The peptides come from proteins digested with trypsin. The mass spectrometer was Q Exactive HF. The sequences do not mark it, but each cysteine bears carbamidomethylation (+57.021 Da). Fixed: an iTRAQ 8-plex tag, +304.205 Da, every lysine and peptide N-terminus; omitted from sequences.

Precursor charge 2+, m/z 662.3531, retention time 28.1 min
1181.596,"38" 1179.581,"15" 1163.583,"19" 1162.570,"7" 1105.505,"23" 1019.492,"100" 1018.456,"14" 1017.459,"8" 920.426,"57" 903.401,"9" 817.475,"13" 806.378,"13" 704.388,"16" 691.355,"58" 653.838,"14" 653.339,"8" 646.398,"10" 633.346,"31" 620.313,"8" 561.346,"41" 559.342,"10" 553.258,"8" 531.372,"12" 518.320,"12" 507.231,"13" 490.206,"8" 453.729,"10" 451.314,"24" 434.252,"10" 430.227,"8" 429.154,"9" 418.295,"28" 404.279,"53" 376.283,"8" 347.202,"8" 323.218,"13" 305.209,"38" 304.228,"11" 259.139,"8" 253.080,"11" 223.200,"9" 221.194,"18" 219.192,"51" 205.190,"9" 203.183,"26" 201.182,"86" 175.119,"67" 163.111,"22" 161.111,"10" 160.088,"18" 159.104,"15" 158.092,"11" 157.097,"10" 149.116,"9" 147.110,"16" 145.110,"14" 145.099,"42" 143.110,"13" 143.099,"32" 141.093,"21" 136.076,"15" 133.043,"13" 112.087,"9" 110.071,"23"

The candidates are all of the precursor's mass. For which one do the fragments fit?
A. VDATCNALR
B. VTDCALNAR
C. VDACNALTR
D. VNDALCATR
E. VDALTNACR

Answer: D
A count of matched b and y ions gives 3 for A, 3 for B, 3 for C, 12 for D and 3 for E.

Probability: 99%
Peaks accounted for: 175.119 = y1 +R; 347.202 = y3 +AT; 507.231 = y4 +C; 620.313 = y5 +L; 691.355 = y6 +A; 806.378 = y7 +D; 920.426 = y8 +N; 404.279 = b1 +V; 518.320 = b2 +N; 633.346 = b3 +D; 704.388 = b4 +A; 817.475 = b5 +L; 158.092 = y1-NH3; 259.139 = y2-NH3; 490.206 = y4-NH3; 903.401 = y8-NH3; 376.283 = a1; 653.339 = precursor-H2O^2; 653.838 = precursor-NH3^2; 112.087 = immonium R-NH3; 133.043 = immonium C(cam); 305.209 = cleaved tag